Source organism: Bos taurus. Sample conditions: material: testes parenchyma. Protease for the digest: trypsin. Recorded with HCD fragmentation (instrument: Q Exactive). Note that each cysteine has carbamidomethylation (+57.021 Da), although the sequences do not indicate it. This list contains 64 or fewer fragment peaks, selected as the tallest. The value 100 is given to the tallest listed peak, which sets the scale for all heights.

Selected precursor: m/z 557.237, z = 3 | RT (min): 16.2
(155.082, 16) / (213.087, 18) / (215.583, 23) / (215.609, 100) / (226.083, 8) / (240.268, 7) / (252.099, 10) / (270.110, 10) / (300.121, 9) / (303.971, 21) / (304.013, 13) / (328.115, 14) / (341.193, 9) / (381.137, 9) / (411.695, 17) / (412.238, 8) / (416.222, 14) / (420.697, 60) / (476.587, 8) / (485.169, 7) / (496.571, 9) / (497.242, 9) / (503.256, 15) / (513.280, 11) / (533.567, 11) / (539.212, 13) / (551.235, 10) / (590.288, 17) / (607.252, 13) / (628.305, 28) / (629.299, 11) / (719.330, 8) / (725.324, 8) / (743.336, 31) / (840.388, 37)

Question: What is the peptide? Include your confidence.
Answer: {"GPDQTTDDPDDTAGHK": "99%"}

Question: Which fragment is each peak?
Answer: y(8)++ at 420.697, y(8) at 840.388, y(7) at 743.336, y(6) at 628.305, int PD at 213.087, y(8)-H2O++ at 411.695, b(2) at 155.082, int DDP at 328.115, y(5) at 513.280, precursor-H2O+++ at 551.235, b(3) at 270.110, b(3)-H2O at 252.099, b(4)-NH3 at 381.137, y(3) at 341.193, y(7)-H2O at 725.324, y(4) at 412.238

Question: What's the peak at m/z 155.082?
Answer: Assignment for m/z 155.082: b(2), i.e. the first 2 residues (GP), charge 1+.

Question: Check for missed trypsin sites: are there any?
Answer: There are none.